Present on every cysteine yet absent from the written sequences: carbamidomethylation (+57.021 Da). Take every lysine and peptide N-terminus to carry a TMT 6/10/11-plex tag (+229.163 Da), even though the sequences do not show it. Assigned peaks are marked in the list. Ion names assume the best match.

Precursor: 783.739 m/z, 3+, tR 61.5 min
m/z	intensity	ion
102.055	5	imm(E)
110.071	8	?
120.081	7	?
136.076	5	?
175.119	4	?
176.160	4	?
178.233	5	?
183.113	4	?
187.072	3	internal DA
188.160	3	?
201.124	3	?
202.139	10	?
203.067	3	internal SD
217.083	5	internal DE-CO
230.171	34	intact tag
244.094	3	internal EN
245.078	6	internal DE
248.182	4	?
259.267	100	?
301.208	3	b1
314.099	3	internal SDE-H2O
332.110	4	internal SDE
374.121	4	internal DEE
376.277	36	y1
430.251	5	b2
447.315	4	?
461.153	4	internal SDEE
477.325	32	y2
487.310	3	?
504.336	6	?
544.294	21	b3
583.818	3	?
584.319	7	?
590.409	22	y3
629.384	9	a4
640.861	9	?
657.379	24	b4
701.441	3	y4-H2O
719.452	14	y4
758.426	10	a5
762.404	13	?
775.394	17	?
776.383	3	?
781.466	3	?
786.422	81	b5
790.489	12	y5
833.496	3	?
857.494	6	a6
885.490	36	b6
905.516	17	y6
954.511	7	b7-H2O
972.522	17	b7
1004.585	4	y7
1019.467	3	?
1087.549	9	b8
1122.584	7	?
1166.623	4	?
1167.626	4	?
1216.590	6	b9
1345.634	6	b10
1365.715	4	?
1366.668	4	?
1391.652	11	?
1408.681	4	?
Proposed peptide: AENLEVSDEEVDAELTK
Confidence: 99%
Molecular formula: C94[13C]8H167N21[15N]2O39; Matched intensity: 63%; From protein: Trigger factor (tig, P80698); Organism: Bacillus subtilis; Precursor neutral mass: 2348.195 Da; Order not shown by the fragments: none

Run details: The specimen is from Bacillus subtilis PY79. Sample details: strain: PY79; material: mature spores; extract: high pH reversed-phase peptide fraction; fraction: 1. Digestion was done with trypsin. Run on Orbitrap Fusion.